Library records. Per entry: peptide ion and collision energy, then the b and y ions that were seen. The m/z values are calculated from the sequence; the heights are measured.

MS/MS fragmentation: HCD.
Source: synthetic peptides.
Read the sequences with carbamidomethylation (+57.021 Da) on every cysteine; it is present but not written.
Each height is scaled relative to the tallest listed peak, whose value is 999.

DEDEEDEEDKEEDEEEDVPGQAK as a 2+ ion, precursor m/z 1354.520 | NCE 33
147.113 36 y1
218.150 101 y2
245.077 154 b2
346.208 45 y3
360.104 77 b3
403.230 92 y4
489.146 70 b4
500.283 999 y5
599.351 127 y6
618.189 66 b5
714.378 43 y7

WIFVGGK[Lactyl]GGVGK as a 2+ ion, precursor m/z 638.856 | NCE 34
147.113 194 y1
204.134 121 y2
300.171 586 b2
303.203 67 y3
360.224 98 y4
417.246 275 y5
447.239 133 b3
674.383 104 y7
731.405 725 y8
830.473 420 y9
977.541 999 y10
1090.625 134 y11

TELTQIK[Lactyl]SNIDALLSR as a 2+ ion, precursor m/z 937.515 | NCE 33
175.119 92 y1
231.098 553 b2
262.151 147 y2
344.182 207 b3
375.235 143 y3
445.229 100 b4
488.319 89 y4
559.356 408 y5
573.288 89 b5
594.833 12 y10²⁺
674.383 188 y6
686.372 56 b6
715.404 5 y12²⁺
787.467 87 y7
850.459 4 b15²⁺
886.488 12 b7
901.510 195 y8
973.520 6 b8
988.542 793 y9
1188.658 999 y10
1200.647 12 b10
1301.742 493 y11
1315.674 3 b11
1429.801 192 y12
1530.849 132 y13
1643.933 26 y14

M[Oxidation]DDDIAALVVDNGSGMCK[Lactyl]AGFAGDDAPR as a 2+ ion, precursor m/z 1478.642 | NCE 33
175.119 472 y1
272.172 999 y2
343.209 490 y3
458.236 569 y4
630.284 691 y6
701.321 557 y7
905.411 611 y9
976.448 490 y10
1176.564 297 y11

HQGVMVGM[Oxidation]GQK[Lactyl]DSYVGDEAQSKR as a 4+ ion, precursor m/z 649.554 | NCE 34
175.119 324 y1
266.125 221 b2
323.146 73 b3
355.176 106 b7²⁺
359.696 69 y6²⁺
390.246 78 y3
417.209 46 y7²⁺
422.215 323 b4
445.720 85 y8²⁺
495.254 207 y9²⁺
518.305 129 y4
553.255 573 b5
576.786 80 y10²⁺
589.342 267 y5
620.302 167 y11²⁺
621.292 103 b11²⁺
652.324 229 b6
677.815 130 y12²⁺
709.345 431 b7
718.384 180 y6
777.873 295 y13²⁺
833.411 196 y7
870.413 137 y15²⁺
890.433 999 y8
913.402 81 b9
972.442 85 y17²⁺
989.501 403 y9
1041.460 85 b10
1152.564 91 y10
1239.596 222 y11
1354.623 102 y12

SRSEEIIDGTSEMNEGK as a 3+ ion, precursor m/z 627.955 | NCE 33
147.113 44 y1
204.134 97 y2
244.140 13 b2
295.132 20 b5²⁺
331.172 14 b3
333.177 57 y3
351.674 26 b6²⁺
397.671 9 y7²⁺
408.217 17 b7²⁺
447.220 138 y4
460.215 57 b4
578.260 188 y5
588.281 17 b11²⁺
589.258 775 b5
702.342 999 b6
707.303 155 y6
794.335 308 y7
815.426 204 b7
895.383 64 y8
930.453 166 b8
952.404 131 y9
987.474 105 b9
1067.431 253 y10
1088.522 12 b10
1180.515 23 y11

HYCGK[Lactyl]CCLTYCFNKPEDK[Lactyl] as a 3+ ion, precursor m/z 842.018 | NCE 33
110.071 157 y1²⁺
219.134 174 y1
301.130 270 b2
334.161 342 y2
463.203 52 y3
518.182 69 b4
519.683 36 b7²⁺
560.256 999 y4
688.351 312 y5
802.394 310 y6
949.463 326 y7

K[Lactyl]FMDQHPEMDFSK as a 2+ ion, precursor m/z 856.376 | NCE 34
147.113 193 y1
234.145 301 y2
348.192 378 b2
381.213 282 y3
479.232 227 b3
495.721 32 y8²⁺
496.240 141 y4
594.259 94 b4
627.281 150 y5
666.273 49 b10²⁺
682.784 89 y11²⁺
722.318 81 b5
756.318 134 y12²⁺
756.323 134 y6
853.376 999 y7
859.377 299 b6
990.435 184 y8
1085.472 67 b8
1118.494 69 y9
1216.513 39 b9
1233.521 154 y10
1331.539 144 b10
1364.561 215 y11
1478.608 25 b11
1511.629 75 y12

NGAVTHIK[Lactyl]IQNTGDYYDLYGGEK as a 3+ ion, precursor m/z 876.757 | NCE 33
147.113 234 y1
172.072 466 b2
243.109 666 b3
276.155 89 y2
333.177 207 y3
342.177 179 b4
390.198 837 y4
447.246 97 b8²⁺
553.262 688 y5
554.253 174 y9²⁺
580.284 258 b6
666.346 537 y6
675.362 68 b12²⁺
693.368 499 b7
781.373 721 y7
893.484 999 b8
944.436 750 y8
1006.568 678 b9
1107.499 526 y9
1134.627 287 b10
1222.526 252 y10
1248.670 119 b11
1279.548 759 y11
1380.595 235 y12
1494.638 217 y13